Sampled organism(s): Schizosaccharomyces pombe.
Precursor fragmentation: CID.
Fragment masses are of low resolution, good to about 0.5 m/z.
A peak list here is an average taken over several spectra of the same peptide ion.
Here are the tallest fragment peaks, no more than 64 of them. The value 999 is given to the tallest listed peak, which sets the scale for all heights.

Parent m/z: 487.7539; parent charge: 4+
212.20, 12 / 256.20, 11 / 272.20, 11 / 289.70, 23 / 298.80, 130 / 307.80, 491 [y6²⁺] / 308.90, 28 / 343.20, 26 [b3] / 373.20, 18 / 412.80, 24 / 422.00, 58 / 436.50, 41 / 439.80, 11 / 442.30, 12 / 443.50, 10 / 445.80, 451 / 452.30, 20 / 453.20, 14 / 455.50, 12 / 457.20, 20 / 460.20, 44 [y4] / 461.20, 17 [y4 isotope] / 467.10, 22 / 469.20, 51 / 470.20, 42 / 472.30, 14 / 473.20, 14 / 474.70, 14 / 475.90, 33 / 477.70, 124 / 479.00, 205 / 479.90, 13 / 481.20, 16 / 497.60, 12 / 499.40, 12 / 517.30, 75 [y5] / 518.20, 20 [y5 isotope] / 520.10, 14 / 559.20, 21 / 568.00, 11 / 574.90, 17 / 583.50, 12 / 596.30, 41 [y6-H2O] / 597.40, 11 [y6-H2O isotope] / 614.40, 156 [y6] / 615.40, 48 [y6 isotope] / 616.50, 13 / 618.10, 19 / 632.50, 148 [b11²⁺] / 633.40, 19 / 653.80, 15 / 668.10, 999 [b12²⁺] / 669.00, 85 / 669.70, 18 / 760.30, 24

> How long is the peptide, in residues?
Its length is 18 residues.

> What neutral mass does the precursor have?
It comes to 1946.986 Da, via (m/z − 1.00728) × 4.

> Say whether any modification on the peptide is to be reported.
No.

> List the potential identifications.
RGEPVVHHFGFAPGSTPR
Conf.: high, 99%

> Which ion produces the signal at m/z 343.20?
That's b3 at m/z 343.20, in other words the first 3 residues (RGE), charge 1+.

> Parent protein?
Probable DNA-directed RNA polymerase I subunit RPA2 (rpa2, Q9P7X8), residues 802 to 819.